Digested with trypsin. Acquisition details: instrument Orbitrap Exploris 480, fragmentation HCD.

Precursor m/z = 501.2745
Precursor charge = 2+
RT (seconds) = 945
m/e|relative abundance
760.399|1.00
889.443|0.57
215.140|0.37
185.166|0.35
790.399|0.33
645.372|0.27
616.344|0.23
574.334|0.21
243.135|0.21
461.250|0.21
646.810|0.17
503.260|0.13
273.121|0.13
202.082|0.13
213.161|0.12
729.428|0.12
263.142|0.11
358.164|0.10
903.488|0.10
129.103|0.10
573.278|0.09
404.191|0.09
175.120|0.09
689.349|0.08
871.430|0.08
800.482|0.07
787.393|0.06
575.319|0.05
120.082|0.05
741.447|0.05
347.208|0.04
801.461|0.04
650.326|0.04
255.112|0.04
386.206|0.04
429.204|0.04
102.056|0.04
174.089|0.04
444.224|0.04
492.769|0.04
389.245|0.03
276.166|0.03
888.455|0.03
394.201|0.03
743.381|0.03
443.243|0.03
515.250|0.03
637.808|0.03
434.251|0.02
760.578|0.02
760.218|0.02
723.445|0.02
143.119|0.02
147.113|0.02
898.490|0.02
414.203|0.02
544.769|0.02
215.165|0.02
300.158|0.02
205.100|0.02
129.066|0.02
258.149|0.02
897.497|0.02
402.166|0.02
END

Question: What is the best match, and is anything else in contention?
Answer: NSAIIVGGDR
Reliability: confident, 99%

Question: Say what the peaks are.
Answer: a2 = 174.089; y1 = 175.120; b2 = 202.082; b3-H2O = 255.112; b3 = 273.121; b4 = 386.206; y4 = 404.191; y5 = 503.260; y6 = 616.344; y7 = 729.428

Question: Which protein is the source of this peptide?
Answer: DRTGG domain-containing protein (C3Y92_14175, A0A4P6HNG3, Solidesulfovibrio carbinolicus), residues 255 to 264.